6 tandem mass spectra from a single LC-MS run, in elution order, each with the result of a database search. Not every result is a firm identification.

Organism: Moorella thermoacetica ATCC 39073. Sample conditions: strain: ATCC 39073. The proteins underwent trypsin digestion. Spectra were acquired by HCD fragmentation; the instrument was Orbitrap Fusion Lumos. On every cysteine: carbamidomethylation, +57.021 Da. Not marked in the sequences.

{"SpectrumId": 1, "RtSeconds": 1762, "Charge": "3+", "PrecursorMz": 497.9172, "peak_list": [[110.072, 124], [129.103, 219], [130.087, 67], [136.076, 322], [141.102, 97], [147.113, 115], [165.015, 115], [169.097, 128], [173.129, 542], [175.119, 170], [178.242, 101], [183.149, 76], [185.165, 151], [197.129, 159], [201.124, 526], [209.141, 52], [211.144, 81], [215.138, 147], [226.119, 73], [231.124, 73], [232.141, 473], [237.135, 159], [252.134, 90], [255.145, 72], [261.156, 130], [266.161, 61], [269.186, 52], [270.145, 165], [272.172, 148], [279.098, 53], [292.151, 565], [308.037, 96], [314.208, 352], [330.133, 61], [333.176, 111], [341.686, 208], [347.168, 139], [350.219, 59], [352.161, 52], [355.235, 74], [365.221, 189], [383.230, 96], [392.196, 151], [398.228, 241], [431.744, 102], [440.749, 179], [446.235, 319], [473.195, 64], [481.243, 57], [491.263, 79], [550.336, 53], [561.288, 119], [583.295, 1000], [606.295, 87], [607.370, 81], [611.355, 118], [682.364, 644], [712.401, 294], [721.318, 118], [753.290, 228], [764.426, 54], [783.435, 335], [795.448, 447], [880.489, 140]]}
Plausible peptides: {"KHVLEYDDVMNK selected as M+1": 0.90}
Chemical formula: C65H103N17O21S; Theoretical neutral mass: 1489.7235 Da; Share of listed intensity explained: 13%
Peak assignments: 136.076 is Imm-Y | 129.103 is y1-18 | 392.196 is y3 | 261.156 is y2 | 110.072 is Imm-H | 721.318 is y6 | 147.113 is y1 | 606.295 is y5 | 491.263 is y4 | 130.087 is y1-17 | 266.161 is b2 | 352.161 is y6-18^2+

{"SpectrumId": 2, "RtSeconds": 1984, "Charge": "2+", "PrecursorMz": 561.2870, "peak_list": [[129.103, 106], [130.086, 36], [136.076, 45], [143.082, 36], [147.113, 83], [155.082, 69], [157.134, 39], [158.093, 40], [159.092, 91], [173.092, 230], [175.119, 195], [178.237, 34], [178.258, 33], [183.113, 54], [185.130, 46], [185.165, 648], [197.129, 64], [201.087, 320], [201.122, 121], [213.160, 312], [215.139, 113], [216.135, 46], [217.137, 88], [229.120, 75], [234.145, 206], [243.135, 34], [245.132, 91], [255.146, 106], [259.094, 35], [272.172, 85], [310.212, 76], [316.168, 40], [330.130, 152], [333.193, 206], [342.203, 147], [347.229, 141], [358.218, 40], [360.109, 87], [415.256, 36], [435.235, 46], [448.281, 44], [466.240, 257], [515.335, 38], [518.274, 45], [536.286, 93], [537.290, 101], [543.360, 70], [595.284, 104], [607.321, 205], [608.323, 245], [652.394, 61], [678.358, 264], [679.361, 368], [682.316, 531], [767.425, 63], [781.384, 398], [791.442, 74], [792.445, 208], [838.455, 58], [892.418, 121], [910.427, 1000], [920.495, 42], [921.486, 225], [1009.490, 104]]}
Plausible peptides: {"AEELAATYPR selected as M+1": 0.99}
Chemical formula: C49H77N13O17; Theoretical neutral mass: 1119.5560 Da; Share of listed intensity explained: 31%
Peak assignments: 679.361 is y6 13C | 201.087 is b2 | 678.358 is y6 | 608.323 is y5 13C | 173.092 is a2 | 792.445 is y7 13C | 607.321 is y5 | 175.119 is y1 | 330.130 is b3 | 255.146 is y2-17 | 537.290 is y4 13C | 536.286 is y4 | 272.172 is y2 | 791.442 is y7 | 435.235 is y3 | 136.076 is Imm-Y | 518.274 is y4-18 | 158.093 is y1-17

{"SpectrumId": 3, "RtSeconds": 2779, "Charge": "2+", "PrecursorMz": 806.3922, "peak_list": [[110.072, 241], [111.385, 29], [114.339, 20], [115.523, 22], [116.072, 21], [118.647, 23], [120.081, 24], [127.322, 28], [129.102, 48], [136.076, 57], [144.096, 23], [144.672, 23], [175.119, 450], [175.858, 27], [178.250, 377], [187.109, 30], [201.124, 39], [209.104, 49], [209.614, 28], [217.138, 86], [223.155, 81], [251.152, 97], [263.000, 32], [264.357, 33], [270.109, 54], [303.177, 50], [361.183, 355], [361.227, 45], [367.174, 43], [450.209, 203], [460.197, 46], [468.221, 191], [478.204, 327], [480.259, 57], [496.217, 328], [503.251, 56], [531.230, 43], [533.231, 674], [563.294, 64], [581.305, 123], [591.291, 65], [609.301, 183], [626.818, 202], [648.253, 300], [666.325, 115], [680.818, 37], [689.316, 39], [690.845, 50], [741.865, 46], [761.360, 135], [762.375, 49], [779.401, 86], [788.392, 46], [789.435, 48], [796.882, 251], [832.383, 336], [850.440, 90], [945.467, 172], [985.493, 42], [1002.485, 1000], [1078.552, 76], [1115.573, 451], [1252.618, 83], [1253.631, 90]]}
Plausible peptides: {"ETGAHLGLALDGDADR selected as M+1": 0.99}
Chemical formula: C66H107N21O26; Theoretical neutral mass: 1609.7696 Da; Share of listed intensity explained: 77%
Peak assignments: 1002.485 is y10 | 533.231 is y5 | 1115.573 is y11 | 175.119 is y1 | 361.183 is y3 | 832.383 is y8 | 496.217 is b5 | 478.204 is b5-18 | 648.253 is y6 | 796.882 is prec-18^2+ | 110.072 is Imm-H | 626.818 is y12^2+ | 468.221 is a5 | 609.301 is b6 | 945.467 is y9 | 581.305 is a6 | 666.325 is b7 | 251.152 is HL internal | 850.440 is b9 | 1253.631 is y12 13C | 779.401 is b8 | 1252.618 is y12 | 223.155 is HL-28 internal | 1078.552 is b11 | 591.291 is b6-18 | 270.109 is b3-18 | 690.845 is y14^2+ | 209.104 is AH internal | 367.174 is TGAH internal

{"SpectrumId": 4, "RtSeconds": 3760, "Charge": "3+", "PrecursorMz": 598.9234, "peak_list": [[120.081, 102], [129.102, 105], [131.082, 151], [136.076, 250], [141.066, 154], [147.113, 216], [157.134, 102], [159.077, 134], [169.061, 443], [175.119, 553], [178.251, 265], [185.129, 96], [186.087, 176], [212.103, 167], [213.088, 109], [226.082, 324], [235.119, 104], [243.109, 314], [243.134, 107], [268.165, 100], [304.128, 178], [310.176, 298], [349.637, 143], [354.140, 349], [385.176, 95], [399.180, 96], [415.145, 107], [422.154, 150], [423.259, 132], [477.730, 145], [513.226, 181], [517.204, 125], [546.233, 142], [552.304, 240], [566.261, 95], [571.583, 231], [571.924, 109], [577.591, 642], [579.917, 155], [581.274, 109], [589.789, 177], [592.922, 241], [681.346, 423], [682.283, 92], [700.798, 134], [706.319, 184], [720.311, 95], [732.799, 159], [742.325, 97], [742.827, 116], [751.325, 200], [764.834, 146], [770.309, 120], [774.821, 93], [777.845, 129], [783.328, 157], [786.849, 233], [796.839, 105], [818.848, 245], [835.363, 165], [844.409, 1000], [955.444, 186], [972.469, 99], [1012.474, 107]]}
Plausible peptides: {"GTATTVEVVEGM[Oxidation]EFDR with a calcium ion in place of two protons (+37.947 Da); the site is not settled": 0.40}
Peak assignments: 577.591 is prec-64^3+ | 175.119 is y1 | 818.848 is y14^2+ | 592.922 is prec-18^3+ | 786.849 is y14-64^2+ | 751.325 is y13-64^2+ | 706.319 is y6-64 | 212.103 is b3-18 | 835.363 is y7-64 | 732.799 is y12^2+ | 783.328 is y13^2+ | 579.917 is y15^3+ | 141.066 is b2-18 | 131.082 is a2 | 546.233 is y14^3+ | 159.077 is b2 | 770.309 is y6 | 120.081 is Imm-F | 566.261 is y4 | 774.821 is y13-17^2+ | 682.283 is y11^2+

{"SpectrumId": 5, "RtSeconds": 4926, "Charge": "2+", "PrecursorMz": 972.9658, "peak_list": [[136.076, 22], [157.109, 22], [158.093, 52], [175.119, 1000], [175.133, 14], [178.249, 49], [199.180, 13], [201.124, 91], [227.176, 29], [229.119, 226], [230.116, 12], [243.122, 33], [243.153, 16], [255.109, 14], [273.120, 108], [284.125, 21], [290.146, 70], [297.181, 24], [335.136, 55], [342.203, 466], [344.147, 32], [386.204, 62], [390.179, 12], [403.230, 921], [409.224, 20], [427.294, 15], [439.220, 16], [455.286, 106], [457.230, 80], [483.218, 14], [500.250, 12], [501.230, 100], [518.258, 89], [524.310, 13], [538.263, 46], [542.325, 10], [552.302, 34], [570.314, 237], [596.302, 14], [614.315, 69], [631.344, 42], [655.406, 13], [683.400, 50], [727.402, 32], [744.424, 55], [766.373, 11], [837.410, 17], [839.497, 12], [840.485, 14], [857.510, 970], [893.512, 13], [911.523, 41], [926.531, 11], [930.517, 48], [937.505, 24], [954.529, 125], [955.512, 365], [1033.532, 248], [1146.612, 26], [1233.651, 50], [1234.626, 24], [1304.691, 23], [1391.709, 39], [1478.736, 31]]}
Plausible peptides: {"YGNMSSASIPVALDEAYR selected as M+1": 0.99}
Chemical formula: C84H130N22O29S; Theoretical neutral mass: 1942.9095 Da; Share of listed intensity explained: 25%
Peak assignments: 175.119 is y1 | 1033.532 is y9 | 335.136 is b3 | 158.093 is y1-17 | 1233.651 is y11 | 538.263 is y4 | 1391.709 is y13 | 1146.612 is y10 | 1304.691 is y12 | 157.109 is y1-18 | 136.076 is Imm-Y | 409.224 is y3 | 837.410 is y7 | 766.373 is y6

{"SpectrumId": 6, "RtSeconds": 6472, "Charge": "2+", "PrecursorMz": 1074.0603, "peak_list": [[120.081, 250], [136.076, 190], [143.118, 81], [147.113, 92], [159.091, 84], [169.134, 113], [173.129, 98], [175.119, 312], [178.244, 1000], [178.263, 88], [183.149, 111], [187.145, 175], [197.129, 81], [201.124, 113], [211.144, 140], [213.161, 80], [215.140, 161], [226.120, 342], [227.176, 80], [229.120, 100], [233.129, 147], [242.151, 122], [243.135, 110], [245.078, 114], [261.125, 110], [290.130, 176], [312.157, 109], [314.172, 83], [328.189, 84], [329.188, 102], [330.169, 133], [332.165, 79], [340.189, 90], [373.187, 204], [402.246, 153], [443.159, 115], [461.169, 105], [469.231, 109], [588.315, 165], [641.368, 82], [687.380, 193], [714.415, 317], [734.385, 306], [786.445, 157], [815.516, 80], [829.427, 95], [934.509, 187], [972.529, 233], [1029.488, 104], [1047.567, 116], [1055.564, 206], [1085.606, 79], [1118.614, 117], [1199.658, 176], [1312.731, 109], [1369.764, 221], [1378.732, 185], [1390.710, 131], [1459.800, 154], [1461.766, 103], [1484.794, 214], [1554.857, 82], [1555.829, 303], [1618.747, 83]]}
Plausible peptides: {"EDFSIAN[Deamidated]GLNLWVVADNLR": 0.85}
Chemical formula: C96H147N25O31; Theoretical neutral mass: 2146.0695 Da; Error: +17.0 ppm; Share of listed intensity explained: 32%
Peak assignments: 175.119 is y1 | 734.385 is y13-17^2+ | 1555.829 is y14 | 120.081 is Imm-F | 972.529 is y8 | 1369.764 is y12 | 1484.794 is y13 | 687.380 is y6 | 1199.658 is y10 | 588.315 is y5 | 786.445 is y7 | 402.246 is y3 | 245.078 is b2 | 1312.731 is y11 | 461.169 is b4-18 | 159.091 is Imm-W | 1085.606 is y9